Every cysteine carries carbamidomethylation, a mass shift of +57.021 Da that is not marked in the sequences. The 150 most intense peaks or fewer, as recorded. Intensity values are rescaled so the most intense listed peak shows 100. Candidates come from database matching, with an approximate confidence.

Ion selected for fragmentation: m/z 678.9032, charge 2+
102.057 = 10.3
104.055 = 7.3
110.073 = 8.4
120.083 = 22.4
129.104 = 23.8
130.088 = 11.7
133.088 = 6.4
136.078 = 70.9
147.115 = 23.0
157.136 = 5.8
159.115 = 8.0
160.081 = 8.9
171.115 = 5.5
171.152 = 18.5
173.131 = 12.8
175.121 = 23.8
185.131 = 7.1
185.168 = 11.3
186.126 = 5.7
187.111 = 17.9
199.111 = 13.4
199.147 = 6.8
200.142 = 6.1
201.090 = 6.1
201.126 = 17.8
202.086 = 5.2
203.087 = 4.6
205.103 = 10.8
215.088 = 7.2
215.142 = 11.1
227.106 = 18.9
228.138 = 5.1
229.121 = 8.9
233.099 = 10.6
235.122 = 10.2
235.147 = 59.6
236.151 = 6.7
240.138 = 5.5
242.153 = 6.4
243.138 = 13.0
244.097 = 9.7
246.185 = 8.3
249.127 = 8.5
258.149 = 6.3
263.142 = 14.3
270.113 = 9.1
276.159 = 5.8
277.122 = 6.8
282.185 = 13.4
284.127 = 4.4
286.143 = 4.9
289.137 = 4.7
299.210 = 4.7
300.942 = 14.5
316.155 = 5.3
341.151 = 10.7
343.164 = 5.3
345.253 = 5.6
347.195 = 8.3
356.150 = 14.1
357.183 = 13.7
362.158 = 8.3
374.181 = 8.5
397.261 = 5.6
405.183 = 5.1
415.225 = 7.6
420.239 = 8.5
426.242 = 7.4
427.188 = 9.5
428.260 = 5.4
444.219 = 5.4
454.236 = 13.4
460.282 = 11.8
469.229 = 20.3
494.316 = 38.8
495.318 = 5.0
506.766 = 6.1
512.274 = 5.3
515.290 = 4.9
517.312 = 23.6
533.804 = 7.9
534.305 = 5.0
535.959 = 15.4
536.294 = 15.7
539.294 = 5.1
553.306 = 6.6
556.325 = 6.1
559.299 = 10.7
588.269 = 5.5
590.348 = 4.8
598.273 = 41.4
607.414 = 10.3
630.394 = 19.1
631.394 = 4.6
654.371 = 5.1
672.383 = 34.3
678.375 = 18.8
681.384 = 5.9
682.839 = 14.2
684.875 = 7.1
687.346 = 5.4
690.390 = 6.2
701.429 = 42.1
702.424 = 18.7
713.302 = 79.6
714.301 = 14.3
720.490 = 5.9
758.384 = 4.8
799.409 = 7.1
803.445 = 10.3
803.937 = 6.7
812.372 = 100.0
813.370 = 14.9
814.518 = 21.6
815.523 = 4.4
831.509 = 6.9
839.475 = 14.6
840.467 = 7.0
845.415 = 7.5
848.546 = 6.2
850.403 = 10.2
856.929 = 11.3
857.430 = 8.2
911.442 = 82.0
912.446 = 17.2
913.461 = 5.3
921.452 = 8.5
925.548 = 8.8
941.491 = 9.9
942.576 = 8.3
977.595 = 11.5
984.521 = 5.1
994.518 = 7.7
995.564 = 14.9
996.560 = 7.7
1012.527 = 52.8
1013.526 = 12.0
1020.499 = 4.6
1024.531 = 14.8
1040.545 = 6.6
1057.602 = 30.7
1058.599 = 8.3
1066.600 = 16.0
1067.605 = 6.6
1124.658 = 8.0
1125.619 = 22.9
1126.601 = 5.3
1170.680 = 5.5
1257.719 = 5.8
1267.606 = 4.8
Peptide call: VSIDQLAIGDVVK
Confidence: 99%
Chemical formula: C60H105N15O20
Intensity explained: 16%
Bonds covered: 12 of 12
Neutral mass: 1355.792 Da
Marked peaks: 129.104 y1-18, 130.088 y1-17, 147.115 y1, 159.115 a2, 187.111 b2, 246.185 y2, 282.185 b3-18, 345.253 y3, 415.225 b4, 460.282 y4, 517.312 y5, 630.394 y6, 631.394 y6 isotope, 701.429 y7, 814.518 y8, 815.523 y8 isotope, 925.548 y9-17, 942.576 y9, 1057.602 y10, 1058.599 y10 isotope, 1170.680 y11, 1257.719 y12
Further peaks fit a co-eluting peptide: MTFEQILPHLK (2+), giving 233.099 b2, 397.261 y3, 494.316 y4, 720.490 y6, 848.546 y7, 977.595 y8, 1124.658 y9

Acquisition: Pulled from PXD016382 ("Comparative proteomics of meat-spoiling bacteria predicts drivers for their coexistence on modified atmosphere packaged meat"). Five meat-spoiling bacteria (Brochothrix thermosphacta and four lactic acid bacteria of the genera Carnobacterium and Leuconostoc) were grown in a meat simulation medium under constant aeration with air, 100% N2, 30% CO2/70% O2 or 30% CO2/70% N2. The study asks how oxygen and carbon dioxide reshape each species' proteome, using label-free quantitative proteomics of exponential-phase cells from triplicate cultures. The proteins had been digested by trypsin. Fragmentation was carried out by HCD, with Q Exactive HF-X as the instrument.